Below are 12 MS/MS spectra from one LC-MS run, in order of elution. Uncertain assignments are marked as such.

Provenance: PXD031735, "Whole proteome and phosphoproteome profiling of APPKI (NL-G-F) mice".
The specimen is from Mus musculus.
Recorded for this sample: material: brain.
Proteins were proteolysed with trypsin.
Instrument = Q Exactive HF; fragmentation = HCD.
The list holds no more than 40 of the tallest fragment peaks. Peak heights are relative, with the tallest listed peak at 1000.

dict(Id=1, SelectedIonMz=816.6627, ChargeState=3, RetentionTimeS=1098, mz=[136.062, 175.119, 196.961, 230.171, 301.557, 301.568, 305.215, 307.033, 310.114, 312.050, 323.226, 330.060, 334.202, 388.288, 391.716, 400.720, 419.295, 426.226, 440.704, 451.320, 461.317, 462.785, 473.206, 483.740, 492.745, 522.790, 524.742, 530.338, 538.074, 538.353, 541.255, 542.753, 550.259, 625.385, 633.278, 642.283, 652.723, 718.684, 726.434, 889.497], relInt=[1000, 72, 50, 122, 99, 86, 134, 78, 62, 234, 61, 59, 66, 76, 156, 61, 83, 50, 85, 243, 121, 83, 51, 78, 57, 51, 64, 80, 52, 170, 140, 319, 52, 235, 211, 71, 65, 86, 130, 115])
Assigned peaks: y(1) +K(tmtpro) at 451.32; y(2) +S at 538.35; y(3) +S at 625.39; y(4) +T at 726.43; y(6)++ +DY(ph) at 542.75; b(1) +(tmtpro)-R at 461.32; b(4)++ +S(ph)HD at 440.70; b(2)-H3PO4 at 530.34; b(3)-H3PO4++ at 334.20; b(4)-H3PO4++ at 391.72; b(6)-H3PO4++ at 492.75; b(7)-H3PO4++ at 550.26; cleaved tag at 305.22
Peptide call: (tmtpro)-RS(ph)HDSDDS(ph)DY(ph)TSSK(tmtpro)
Confidence: strong, 85%
Alternatives: (tmtpro)-RS(ph)HDS(ph)DDS(ph)DYTSSK(tmtpro) (very weak, 5%)
These differ only in where the modification sits.
Formula: C78[13C]14H147N22[15N]4O45P3 | Protein: G patch domain-containing protein 8 (Gpatch8, A2A6A1) | Observed mass: 2446.966 Da | Order not fixed by the main ion series: S2-D4, S5-S8, D9-Y10

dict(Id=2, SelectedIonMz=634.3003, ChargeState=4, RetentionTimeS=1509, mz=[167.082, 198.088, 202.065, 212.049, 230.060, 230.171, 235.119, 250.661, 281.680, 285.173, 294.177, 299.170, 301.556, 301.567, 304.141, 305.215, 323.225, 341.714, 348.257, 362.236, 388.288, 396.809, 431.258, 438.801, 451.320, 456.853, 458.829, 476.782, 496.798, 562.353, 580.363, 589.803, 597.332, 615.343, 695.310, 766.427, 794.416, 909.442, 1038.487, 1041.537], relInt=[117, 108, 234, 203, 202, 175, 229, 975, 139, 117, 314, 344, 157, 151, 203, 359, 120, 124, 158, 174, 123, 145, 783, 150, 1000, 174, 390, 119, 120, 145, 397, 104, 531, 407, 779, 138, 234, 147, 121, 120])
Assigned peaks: y(1) +K(tmtpro) at 451.32; y(2) +E at 580.36; y(4) +GE at 766.43; y(7) +SST at 1041.54; y(8)++ +H at 589.80; b(1) +(tmtpro)-G at 362.24; y(2)-H2O at 562.35; y(2)-H2O++ at 281.68; b(2)-H3PO4 at 431.26; b(4)-H3PO4 at 615.34; b(4)-H2O at 695.31; cleaved tag at 305.22
Peptide call: (tmtpro)-GS(ph)PSLGAS(ph)PHHSSTGEEK(tmtpro) isolated at M+1
Confidence: strong, 90%
Formula: C88[13C]14H165N25[15N]4O41P2 | Protein: Rab11 family-interacting protein 5 (Rab11fip5, Q8R361) | Observed mass: 2533.172 Da (M+1 peak) | Order not fixed by the main ion series: S2-H10, S12-T14, G15-E16

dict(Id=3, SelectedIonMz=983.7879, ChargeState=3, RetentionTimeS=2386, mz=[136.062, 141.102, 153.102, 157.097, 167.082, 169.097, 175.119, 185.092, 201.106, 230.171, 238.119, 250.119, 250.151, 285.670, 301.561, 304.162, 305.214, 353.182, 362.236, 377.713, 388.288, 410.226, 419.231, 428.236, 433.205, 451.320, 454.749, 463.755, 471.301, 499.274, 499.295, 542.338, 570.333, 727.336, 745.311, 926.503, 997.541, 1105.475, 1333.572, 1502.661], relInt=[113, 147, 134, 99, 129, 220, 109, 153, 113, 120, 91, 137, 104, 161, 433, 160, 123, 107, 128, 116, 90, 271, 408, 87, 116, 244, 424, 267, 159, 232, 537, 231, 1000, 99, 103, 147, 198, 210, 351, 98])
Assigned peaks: y(1) +R at 175.12; y(2) +E at 304.16; y(3) +E at 433.21; b(1) +(tmtpro)-G at 362.24; b(2) +H at 499.30; b(2)++ at 250.15; b(3) +A at 570.33; b(3)++ at 285.67; b(5)++ +PS at 377.71; b(6)++ +T at 428.24; b(7) +A at 926.50; b(7)++ at 463.76; b(8) +A at 997.54; b(8)++ at 499.27; y(6)-H3PO4 at 745.31; y(10)-H3PO4 at 1105.48; y(12)-H3PO4 at 1333.57; b(6)-H2O++ at 419.23; b(7)-H2O++ at 454.75; a(2) at 471.30; a(3) at 542.34; AP-CO internal at 141.10; PS-CO internal at 157.10; PS-H2O internal at 167.08; AP internal at 169.10; PS internal at 185.09; PAPS internal at 353.18; cleaved tag at 305.21
Peptide call: (tmtpro)-GHAPSTAAPAPSPAPMSSSVQS(ph)DEER isolated at M+1
Confidence: weak, 55%
Alternatives: (tmtpro)-GHAPSTAAPAPSPAPMSSS(ph)VQSDEER isolated at M+1 (very weak, 15%); (tmtpro)-GHAPSTAAPAPSPAPMSS(ph)SVQSDEER isolated at M+1 (very weak, 15%); (tmtpro)-GHAPSTAAPAPSPAPMS(ph)SSVQSDEER isolated at M+1 (very weak, 10%)
These differ only in where the modification sits.
Protein: Transmembrane protein 163 (Tmem163, Q8C996) | Observed mass: 2948.342 Da (M+1 peak)

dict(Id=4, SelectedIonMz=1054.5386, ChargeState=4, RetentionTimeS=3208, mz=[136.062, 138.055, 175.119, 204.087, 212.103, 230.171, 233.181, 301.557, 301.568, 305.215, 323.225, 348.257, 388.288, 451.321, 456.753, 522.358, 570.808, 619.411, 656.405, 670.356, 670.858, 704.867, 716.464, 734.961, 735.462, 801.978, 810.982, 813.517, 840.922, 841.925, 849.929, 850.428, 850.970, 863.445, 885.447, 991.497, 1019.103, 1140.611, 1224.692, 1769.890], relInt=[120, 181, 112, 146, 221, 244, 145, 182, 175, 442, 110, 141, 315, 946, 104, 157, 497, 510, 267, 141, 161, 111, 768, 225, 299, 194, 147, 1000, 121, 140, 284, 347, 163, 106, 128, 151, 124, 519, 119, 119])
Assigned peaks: y(1) +K(tmtpro) at 451.32; y(2) +A at 522.36; y(3) +P at 619.41; y(4) +P at 716.46; y(5) +P at 813.52; b(5)++ at 456.75; b(7) +ID at 1140.61; b(7)++ at 570.81; b(9)++ +AQ at 670.36; b(13)++ at 849.93; b(14) +A at 1769.89; b(14)++ at 885.45; y(9)-H3PO4++ at 734.96; b(10)-H2O++ at 704.87; b(13)-H2O++ at 840.92; PN internal at 212.10; cleaved tag at 305.22; b(9)++ M+1 at 670.86; y(9)-H3PO4++ M+1 at 735.46; b(13)++ M+1 at 850.43
Peptide call: (tmtpro)-REHANIDAQSGSQAPNPSTTIS(ph)PGK(tmtpro)S(ph)PPPAK(tmtpro) isolated at M+2
Confidence: weak, 40%
Alternatives: (tmtpro)-REHANIDAQSGSQAPN(deam)PSTTIS(ph)PGK(tmtpro)S(ph)PPPAK(tmtpro) isolated at M+1 (very weak, 20%); (tmtpro)-REHANIDAQSGSQAPNPS(ph)TTISPGK(tmtpro)S(ph)PPPAK(tmtpro) isolated at M+2 (very weak, 10%); (tmtpro)-REHANIDAQSGSQAPNPSTT(ph)ISPGK(tmtpro)S(ph)PPPAK(tmtpro) isolated at M+2 (very weak, 10%)
Observed mass: 4214.125 Da (M+2 peak)

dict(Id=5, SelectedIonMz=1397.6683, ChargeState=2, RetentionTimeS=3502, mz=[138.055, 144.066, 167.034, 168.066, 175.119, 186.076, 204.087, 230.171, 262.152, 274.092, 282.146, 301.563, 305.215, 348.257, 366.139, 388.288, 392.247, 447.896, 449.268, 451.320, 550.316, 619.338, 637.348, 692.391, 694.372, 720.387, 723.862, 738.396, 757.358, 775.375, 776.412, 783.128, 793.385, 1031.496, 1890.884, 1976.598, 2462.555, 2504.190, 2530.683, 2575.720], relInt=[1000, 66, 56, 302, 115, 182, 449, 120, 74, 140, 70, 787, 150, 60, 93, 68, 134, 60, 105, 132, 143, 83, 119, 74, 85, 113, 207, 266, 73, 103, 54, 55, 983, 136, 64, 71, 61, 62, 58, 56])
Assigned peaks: y(1) +R at 175.12; y(2) +S at 262.15; y(7) at 793.39; b(1) +(tmtpro)-S at 392.25; b(2) +G at 449.27; b(3) +T at 550.32; b(4) +S at 637.35; b(5) +T at 738.40; y(7)-H2O at 775.38; b(4)-H2O at 619.34; b(5)-H2O at 720.39; PPS internal at 282.15; cleaved tag at 305.22
Peptide call: (tmtpro)-SGTSTPTT(ph)PGSTAITPGTPPSYSSR isolated at M+2
Confidence: very weak, 35%
Alternatives: (tmtpro)-SGTSTPT(ph)TPGSTAITPGTPPSYSSR isolated at M+2 (very weak, 25%); (tmtpro)-SGTSTPTTPGSTAITPGT(ph)PPSYSSR isolated at M+2 (very weak, 10%); (tmtpro)-SGTSTPTTPGSTAIT(ph)PGTPPSYSSR isolated at M+2 (very weak, 5%)
These differ only in where the modification sits.
Observed mass: 2793.322 Da (M+2 peak)

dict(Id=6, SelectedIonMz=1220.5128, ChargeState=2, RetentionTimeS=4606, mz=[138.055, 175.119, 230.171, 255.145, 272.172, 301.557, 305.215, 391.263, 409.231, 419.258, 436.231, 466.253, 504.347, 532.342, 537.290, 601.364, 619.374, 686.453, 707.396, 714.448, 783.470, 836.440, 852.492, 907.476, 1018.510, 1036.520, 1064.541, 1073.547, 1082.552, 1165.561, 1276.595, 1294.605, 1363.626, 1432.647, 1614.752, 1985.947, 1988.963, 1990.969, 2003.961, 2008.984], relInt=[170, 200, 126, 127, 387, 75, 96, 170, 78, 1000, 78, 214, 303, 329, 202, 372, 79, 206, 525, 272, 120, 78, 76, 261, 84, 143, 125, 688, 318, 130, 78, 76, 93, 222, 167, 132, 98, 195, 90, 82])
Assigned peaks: y(1) +R at 175.12; y(2) +P at 272.17; y(3) +H at 409.23; y(4) +G at 466.25; y(5) +A at 537.29; y(7) +GL at 707.40; y(8) +E at 836.44; y(9) +A at 907.48; y(10) +E at 1036.52; y(11) +E at 1165.56; y(12) +E at 1294.61; b(1) +(tmtpro)-N at 419.26; b(2) +I at 532.34; y(2)-NH3 at 255.15; y(10)-H2O at 1018.51; y(12)-H2O at 1276.60; y(13)-H3PO4 at 1363.63; b(3)-H3PO4 at 601.36; b(4)-H3PO4 at 714.45; a(1) at 391.26; a(2) at 504.35; cleaved tag at 305.22
Peptide call: (tmtpro)-NIS(ph)LS(ph)S(ph)EEEAEGLAGHPR
Confidence: strong, 85%
Formula: C86[13C]7H154N25[15N]2O43P3 | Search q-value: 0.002 | Protein: Rab-like protein 6 (Rabl6, Q5U3K5) | Observed mass: 2439.011 Da | Order not fixed by the main ion series: S3-S6, G12-L13

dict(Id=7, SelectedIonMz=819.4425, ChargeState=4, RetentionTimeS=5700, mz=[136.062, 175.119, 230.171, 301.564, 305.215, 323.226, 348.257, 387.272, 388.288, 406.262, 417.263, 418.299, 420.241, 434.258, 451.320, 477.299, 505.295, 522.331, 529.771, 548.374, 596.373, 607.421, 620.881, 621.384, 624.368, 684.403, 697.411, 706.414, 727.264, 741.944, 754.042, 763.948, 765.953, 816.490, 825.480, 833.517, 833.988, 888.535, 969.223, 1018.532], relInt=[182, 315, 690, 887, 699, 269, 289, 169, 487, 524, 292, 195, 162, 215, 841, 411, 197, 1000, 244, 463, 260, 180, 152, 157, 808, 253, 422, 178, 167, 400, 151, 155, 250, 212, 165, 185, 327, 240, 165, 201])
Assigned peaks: y(1) +K(tmtpro) at 451.32; y(2) +R at 607.42; y(4) +PE at 833.52; y(4)++ at 417.26; y(6)++ +PL at 522.33; b(1) +(tmtpro)-T at 406.26; b(2) +A at 477.30; b(3) +F at 624.37; b(6)++ +PSK(tmtpro) at 620.88; b(8)++ +LE at 741.94; y(4)-NH3 at 816.49; y(10)-H3PO4++ at 706.41; b(10)-H3PO4++ at 833.99; a(3) at 596.37; cleaved tag at 305.22; b(6)++ M+1 at 621.38
Peptide call: (tmtpro)-TAFPSK(tmtpro)LETT(ph)PTTS(ph)PLPERK(tmtpro) isolated at M+1
Confidence: weak, 55%
Alternatives: (tmtpro)-TAFPSK(tmtpro)LETT(ph)PTT(ph)SPLPERK(tmtpro) isolated at M+1 (very weak, 15%); (tmtpro)-TAFPSK(tmtpro)LETT(ph)PT(ph)TSPLPERK(tmtpro) isolated at M+1 (very weak, 10%); (tmtpro)-TAFPSK(tmtpro)LET(ph)TPTTS(ph)PLPERK(tmtpro) isolated at M+1 (very weak, 10%)
These differ only in where the modification sits.
Protein: Leucine-rich repeat-containing protein 7 (Lrrc7, Q80TE7) | Observed mass: 3273.741 Da (M+1 peak)

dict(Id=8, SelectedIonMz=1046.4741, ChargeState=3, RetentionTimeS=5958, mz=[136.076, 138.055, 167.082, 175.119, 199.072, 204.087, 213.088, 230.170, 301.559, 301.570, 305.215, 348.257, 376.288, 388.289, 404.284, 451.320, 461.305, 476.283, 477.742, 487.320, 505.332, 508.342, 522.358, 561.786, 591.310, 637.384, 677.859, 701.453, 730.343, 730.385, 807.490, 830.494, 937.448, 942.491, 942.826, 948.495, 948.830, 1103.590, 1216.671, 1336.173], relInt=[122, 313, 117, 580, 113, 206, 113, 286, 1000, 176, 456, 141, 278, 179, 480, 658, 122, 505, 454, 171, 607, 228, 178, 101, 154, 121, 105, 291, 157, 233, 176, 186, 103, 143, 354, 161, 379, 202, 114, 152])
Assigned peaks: none made
Peptide call: unidentified
Observed mass: 3136.400 Da

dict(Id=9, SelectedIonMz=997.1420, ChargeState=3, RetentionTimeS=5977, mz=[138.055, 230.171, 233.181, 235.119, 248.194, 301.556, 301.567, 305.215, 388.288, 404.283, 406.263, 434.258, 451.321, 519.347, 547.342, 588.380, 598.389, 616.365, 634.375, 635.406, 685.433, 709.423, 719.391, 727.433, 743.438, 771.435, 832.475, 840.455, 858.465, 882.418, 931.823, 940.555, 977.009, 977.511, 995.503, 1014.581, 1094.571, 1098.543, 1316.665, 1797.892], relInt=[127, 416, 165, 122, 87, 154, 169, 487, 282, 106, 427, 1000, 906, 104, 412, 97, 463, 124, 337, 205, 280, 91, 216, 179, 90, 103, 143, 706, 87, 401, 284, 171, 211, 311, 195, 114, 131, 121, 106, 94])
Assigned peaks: y(1) +K(tmtpro) at 451.32; y(2) +F at 598.39; y(3) +E at 727.43; y(6) +SSL at 1014.58; b(1) +(tmtpro)-E at 434.26; b(2) +L at 547.34; b(3) +S at 634.38; b(4) +H at 771.44; y(3)-H2O at 709.42; y(14)-H3PO4++ at 977.01; b(3)-H2O at 616.37; b(5)-H3PO4 at 840.46; a(1) at 406.26; a(2) at 519.35; a(4) at 743.44; cleaved tag at 305.22; y(14)-H3PO4++ M+1 at 977.51
Peptide call: (tmtpro)-ELSHS(ph)PPRENS(ph)FESSLEFK(tmtpro) isolated at M+1
Confidence: strong, 90%
Formula: C113[13C]14H198N28[15N]4O46P2 | Protein: Serine/arginine repetitive matrix protein 2 (Srrm2, Q8BTI8) | Observed mass: 2988.404 Da (M+1 peak) | Order not fixed by the main ion series: S5-E13, S14-L16

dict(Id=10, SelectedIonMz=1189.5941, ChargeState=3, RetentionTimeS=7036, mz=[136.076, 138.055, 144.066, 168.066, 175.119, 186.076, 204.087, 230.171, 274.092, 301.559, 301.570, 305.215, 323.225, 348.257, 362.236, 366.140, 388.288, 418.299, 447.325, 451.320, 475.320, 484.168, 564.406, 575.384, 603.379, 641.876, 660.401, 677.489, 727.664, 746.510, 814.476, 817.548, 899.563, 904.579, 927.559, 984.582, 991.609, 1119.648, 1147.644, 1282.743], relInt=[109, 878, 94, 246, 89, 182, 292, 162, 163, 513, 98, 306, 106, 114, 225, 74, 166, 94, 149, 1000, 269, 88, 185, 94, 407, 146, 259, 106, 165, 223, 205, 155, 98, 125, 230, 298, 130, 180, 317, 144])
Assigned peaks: y(1) +K(tmtpro) at 451.32; y(2) +I at 564.41; y(3) +L at 677.49; b(1) +(tmtpro)-G at 362.24; b(2) +L at 475.32; b(3) +Q at 603.38; b(4) +G at 660.40; b(6) +PG at 814.48; b(7) +L at 927.56; b(8) +G at 984.58; b(9) +Y at 1147.64; y(4)-H3PO4 at 746.51; y(5)-H3PO4 at 817.55; y(6)-H3PO4 at 904.58; y(7)-H3PO4 at 991.61; y(10)-H3PO4 at 1282.74; y(10)-H3PO4++ at 641.88; a(2) at 447.33; a(3) at 575.38; a(7) at 899.56; a(9) at 1119.65; Imm-Y at 136.08; cleaved tag at 305.22
Peptide call: (tmtpro)-GLQGPGLGYPTS(ph)STEDLQPGHSSAS(ph)LIK(tmtpro) isolated at M+1
Confidence: very weak, 30%
Alternatives: (tmtpro)-GLQGPGLGYPTSS(ph)TEDLQPGHSSAS(ph)LIK(tmtpro) isolated at M+1 (very weak, 25%); (tmtpro)-GLQGPGLGYPT(ph)SSTEDLQPGHSSAS(ph)LIK(tmtpro) isolated at M+1 (very weak, 20%); (tmtpro)-GLQGPGLGYPTSST(ph)EDLQPGHSSAS(ph)LIK(tmtpro) isolated at M+1 (very weak, 20%)
These differ only in where the modification sits.
Observed mass: 3565.760 Da (M+1 peak)

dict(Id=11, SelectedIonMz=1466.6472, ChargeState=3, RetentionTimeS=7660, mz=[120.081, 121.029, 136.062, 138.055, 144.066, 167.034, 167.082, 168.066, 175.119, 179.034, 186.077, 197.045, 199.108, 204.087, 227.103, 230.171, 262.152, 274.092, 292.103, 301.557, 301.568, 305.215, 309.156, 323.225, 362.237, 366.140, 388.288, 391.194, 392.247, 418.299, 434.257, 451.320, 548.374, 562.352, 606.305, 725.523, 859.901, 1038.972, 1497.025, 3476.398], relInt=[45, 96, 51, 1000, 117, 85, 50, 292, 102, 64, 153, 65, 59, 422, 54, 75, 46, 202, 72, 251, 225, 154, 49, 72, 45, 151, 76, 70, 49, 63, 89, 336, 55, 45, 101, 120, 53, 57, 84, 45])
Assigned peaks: y(1) +R at 175.12; y(2) +S at 262.15; y(3) +E at 391.19; b(1) +(tmtpro)-E at 434.26; b(3) +GD at 606.31; cleaved tag at 305.22
Peptide call: (tmtpro)-EGDELGEGERPEDDTAAIELS(ph)S(ph)DEAVEVEEVIEESR isolated at M+1
Confidence: very weak, 25%
Alternatives: (tmtpro)-EGDELGEGERPEDDT(ph)AAIELSS(ph)DEAVEVEEVIEESR isolated at M+1 (very weak, 20%); (tmtpro)-EGDELGEGERPEDDT(ph)AAIELS(ph)SDEAVEVEEVIEESR isolated at M+1 (very weak, 15%)
These differ only in where the modification sits.
Observed mass: 4396.920 Da (M+1 peak)

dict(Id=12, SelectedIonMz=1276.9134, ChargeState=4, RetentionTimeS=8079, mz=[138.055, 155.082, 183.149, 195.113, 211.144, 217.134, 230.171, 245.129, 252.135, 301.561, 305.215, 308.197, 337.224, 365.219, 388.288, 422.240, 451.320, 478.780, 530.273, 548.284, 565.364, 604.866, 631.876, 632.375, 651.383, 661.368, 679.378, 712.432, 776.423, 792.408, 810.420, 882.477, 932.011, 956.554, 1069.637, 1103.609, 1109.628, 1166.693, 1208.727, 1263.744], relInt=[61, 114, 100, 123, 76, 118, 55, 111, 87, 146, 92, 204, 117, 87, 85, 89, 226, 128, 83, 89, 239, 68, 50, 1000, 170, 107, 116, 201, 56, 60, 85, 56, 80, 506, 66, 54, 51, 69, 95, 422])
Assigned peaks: y(1) +K(tmtpro) at 451.32; y(2) +N at 565.36; y(3) +F at 712.43; y(5) +PF at 956.55; y(5)++ at 478.78; y(6) +L at 1069.64; y(7) +P at 1166.69; y(8) +P at 1263.74; y(8)++ at 632.38; b(4) at 776.42; b(5) +K(tmtpro) at 1208.73; b(5)++ at 604.87; b(10)++ at 882.48; b(11)++ +V at 932.01; PG internal at 155.08; IP-CO internal at 183.15; PP internal at 195.11; IP internal at 211.14; PF-CO internal at 217.13; PF internal at 245.13; PGP internal at 252.14; PPL internal at 308.20; IPGP internal at 365.22; PGPLG internal at 422.24; cleaved tag at 305.22
Peptide call: (tmtpro)-SQQQK(tmtpro)PEEEAVSSSQS(ph)PTATEIPGPLGSGLMPPLPFFNK(tmtpro) isolated at M+1
Confidence: weak, 40%
Alternatives: (tmtpro)-SQQQK(tmtpro)PEEEAVSSSQSPTATEIPGPLGS(ph)GLMPPLPFFNK(tmtpro) isolated at M+1 (very weak, 10%); (tmtpro)-SQQQK(tmtpro)PEEEAVSSS(ph)QSPTATEIPGPLGSGLMPPLPFFNK(tmtpro) isolated at M+1 (very weak, 10%); (tmtpro)-SQQQK(tmtpro)PEEEAVSS(ph)SQSPTATEIPGPLGSGLMPPLPFFNK(tmtpro) isolated at M+1 (very weak, 10%)
These differ only in where the modification sits.
Observed mass: 5103.624 Da (M+1 peak)